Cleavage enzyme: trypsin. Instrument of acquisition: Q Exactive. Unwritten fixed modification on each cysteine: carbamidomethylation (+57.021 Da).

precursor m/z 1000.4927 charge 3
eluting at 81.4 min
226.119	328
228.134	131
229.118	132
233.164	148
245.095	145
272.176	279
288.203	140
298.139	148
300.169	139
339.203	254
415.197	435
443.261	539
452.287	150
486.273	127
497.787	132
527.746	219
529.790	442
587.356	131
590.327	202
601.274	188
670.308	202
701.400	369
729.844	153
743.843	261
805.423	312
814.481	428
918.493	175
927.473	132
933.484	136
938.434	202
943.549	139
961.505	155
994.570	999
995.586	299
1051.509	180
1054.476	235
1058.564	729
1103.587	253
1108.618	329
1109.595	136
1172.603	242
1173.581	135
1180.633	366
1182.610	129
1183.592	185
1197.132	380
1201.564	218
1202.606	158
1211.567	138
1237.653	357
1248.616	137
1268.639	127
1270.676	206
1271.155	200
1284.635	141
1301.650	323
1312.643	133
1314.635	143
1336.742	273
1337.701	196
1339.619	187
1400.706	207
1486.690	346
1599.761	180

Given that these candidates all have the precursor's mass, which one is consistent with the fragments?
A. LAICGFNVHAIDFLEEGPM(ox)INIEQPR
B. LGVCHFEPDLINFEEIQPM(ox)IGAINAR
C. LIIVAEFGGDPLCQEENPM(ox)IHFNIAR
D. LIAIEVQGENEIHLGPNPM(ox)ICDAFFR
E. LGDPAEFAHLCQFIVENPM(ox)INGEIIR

LGDPAEFAHLCQFIVENPM(ox)INGEIIR, option E. Matched b and y ions stand at 1 for A, 0 for B, 1 for C, 0 for D and 18 for E.

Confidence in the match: 0.98
Fragment assignments: y9-64 at 994.570 | y9 at 1058.564 | y9^2+ at 529.790 | y7 at 814.481 | y6 at 701.400 | y11-64 at 1237.653 | b13 at 1486.690 | y10-64 at 1108.618 | y11 at 1301.650 | b13^2+ at 743.843 | y10 at 1172.603 | y12 at 1400.706 | b12^2+ at 670.308 | b9 at 938.434 | b12 at 1339.619 | b10 at 1051.509 | b14 at 1599.761 | y8 at 961.505 | internal PAE at 298.139 | y11-17 at 1284.635 | y2 at 288.203 | b11 at 1211.567 | y9-64^2+ at 497.787 | y5 at 587.356